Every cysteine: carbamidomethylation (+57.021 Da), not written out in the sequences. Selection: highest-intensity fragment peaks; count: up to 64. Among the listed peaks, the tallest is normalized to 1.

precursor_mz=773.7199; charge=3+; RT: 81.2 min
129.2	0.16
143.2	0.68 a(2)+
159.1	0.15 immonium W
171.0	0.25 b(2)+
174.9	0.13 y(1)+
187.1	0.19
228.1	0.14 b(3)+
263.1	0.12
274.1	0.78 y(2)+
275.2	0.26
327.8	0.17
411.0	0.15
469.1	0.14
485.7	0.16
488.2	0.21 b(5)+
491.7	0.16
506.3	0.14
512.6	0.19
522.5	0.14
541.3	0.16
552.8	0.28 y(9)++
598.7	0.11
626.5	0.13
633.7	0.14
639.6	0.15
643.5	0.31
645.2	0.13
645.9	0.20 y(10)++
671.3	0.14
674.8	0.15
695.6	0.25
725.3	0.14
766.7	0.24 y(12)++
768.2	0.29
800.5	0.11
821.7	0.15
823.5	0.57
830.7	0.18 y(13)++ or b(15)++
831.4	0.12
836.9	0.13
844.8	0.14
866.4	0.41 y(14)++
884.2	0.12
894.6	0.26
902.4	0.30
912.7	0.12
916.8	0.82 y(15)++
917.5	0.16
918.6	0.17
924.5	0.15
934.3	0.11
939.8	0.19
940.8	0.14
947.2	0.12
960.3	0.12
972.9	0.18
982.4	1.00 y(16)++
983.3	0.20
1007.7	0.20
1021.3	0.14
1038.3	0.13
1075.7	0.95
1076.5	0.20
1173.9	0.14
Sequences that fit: {"GLGEMTAQQLWETTLDRDVR": "99%"}
Chemical formula: C98H159N29O34S
Calculated mass: 2318.1325 Da
Precursor error: +2.3 ppm
Matched intensity: 37%
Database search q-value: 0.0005
Neutral mass: 2318.138 Da

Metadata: organism=Methylorubrum extorquens PA1. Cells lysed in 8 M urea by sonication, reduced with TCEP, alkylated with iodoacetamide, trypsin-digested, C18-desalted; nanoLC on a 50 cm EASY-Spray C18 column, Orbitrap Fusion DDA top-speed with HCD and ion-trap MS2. Conditions of this sample: strain: PA1; material: bacterial cells. The peptides result from digestion with trypsin. Instrument: Orbitrap Fusion; fragmentation: HCD. MS2 resolution: low (0.5 m/z tolerance).